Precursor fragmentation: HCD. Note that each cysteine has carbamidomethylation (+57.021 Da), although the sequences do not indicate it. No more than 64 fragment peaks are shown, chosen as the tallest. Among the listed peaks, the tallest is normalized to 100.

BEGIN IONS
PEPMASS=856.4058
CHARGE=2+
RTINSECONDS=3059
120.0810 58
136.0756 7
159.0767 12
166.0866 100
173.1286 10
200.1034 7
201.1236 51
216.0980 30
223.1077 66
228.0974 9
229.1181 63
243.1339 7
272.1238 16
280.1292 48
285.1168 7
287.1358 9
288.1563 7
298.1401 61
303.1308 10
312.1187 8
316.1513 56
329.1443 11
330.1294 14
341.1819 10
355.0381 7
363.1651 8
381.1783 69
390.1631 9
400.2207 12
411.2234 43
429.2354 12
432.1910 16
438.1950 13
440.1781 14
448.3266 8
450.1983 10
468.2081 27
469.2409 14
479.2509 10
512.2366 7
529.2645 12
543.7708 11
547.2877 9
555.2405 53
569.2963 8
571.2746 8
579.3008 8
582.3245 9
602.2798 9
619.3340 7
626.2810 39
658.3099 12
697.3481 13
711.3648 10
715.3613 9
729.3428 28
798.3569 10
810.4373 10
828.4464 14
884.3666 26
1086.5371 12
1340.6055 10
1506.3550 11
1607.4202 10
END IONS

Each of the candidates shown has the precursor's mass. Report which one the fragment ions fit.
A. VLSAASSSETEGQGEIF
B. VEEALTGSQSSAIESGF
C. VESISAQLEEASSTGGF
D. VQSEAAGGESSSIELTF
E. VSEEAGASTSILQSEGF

C, sequence VESISAQLEEASSTGGF. Series b and y, matched ions: 1 for A, 3 for B, 14 for C, 1 for D and 3 for E.

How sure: near certain, 99%
Assigned peaks:
* 166.09 = y1+
* 381.18 = y4+
* 223.11 = y2+
* 229.12 = b2+
* 298.14 = b3-H2O+
* 120.08 = imm F
* 316.15 = b3+
* 555.24 = y6+
* 201.12 = a2+
* 280.13 = y3+
* 411.22 = b4-H2O+
* 626.28 = y7+
* 216.10 = internal TGG
* 468.21 = y5+
* 884.37 = y9+
* 828.45 = b8+
* 330.13 = internal EEA
* 697.35 = b7-H2O+
* 159.08 = internal SA
* 400.22 = internal ISAQ
* 429.24 = b4+
* 1086.54 = b10+
* 450.20 = y5-H2O+
* 303.13 = internal STGG
* 810.44 = b8-H2O+
* 287.14 = internal SAQ
* 715.36 = b7+
* 312.12 = internal EEA-H2O
* 569.30 = b6-H2O+
* 363.17 = y4-H2O+
* 288.16 = a3+
* 243.13 = internal LE
* 200.10 = internal AQ